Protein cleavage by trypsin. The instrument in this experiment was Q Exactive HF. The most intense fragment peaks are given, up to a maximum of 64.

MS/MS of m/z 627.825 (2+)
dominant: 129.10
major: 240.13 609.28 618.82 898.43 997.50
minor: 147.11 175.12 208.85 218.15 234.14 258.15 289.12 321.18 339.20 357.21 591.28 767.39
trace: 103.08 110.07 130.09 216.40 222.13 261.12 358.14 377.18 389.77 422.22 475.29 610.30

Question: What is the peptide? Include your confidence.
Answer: EKVMYEKEAK
Confidence in the match: confident, 99%

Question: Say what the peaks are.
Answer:
m/z 147.11: y1
m/z 218.15: y2
m/z 475.29: y4
m/z 767.39: y6
m/z 898.43: y7
m/z 997.50: y8
m/z 258.15: b2
m/z 357.21: b3
m/z 129.10: y1-H2O
m/z 130.09: y1-NH3
m/z 240.13: b2-H2O
m/z 339.20: b3-H2O
m/z 618.82: prec-H2O(2+)

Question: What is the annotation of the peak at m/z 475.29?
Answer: The peak at m/z 475.29 comes from y4, that is, the last 4 residues (KEAK), charge 1+.

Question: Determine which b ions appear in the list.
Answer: b2 and b3.